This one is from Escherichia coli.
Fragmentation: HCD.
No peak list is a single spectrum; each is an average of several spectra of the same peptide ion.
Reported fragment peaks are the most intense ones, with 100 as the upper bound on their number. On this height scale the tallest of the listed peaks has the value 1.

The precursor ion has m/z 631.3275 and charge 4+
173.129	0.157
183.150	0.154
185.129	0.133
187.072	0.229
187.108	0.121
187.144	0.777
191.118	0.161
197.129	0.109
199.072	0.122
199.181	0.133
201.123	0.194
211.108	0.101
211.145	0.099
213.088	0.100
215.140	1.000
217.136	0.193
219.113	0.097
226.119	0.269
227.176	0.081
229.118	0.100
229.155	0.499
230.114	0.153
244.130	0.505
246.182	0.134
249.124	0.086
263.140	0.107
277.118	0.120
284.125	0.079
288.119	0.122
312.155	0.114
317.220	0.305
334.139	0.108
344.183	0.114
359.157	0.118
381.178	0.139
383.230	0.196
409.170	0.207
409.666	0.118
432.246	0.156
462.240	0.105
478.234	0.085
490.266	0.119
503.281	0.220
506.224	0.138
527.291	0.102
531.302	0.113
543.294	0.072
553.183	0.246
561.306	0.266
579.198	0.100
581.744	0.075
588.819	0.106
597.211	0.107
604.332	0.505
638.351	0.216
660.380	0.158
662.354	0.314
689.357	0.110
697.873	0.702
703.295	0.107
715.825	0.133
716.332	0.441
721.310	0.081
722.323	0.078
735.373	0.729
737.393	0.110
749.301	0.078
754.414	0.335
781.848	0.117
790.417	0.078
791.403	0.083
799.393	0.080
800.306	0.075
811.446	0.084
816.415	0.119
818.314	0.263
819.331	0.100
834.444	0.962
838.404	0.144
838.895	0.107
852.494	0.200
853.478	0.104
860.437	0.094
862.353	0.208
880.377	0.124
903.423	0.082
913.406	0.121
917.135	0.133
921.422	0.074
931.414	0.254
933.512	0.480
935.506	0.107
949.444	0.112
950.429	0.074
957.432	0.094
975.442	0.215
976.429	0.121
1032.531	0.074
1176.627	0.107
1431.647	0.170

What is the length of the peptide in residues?
24 residues in total.

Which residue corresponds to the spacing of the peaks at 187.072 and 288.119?
It works out to 101.047, which fits threonine (T) (residue mass 101.048).

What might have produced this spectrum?
DATGID(mmts)PVSLIAFDKVVMTADAVK
Confidence: almost certain, 99%

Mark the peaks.
187.072: b2, 229.155: y2-NH3, 230.114: internal-ATG, 246.182: y2, 288.119: b3, 317.220: y3, 334.139: internal-AFD, 359.157: internal-TADA, 432.246: y4, 462.240: internal-AFDK, 490.266: internal-FDKV, 503.281: y5, 531.302: y10 2+, 588.819: y11 2+, 604.332: y6, 662.354: y12 2+, 689.357: y13-NH3 2+, 697.873: y13 2+, 735.373: y7, 754.414: y14 2+, 834.444: y8, 933.512: y9, 1176.627: y11

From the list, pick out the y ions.
y2, y3, y4, y5, y6, y7, y8, y9, y10, y11, y12, y13 and y14.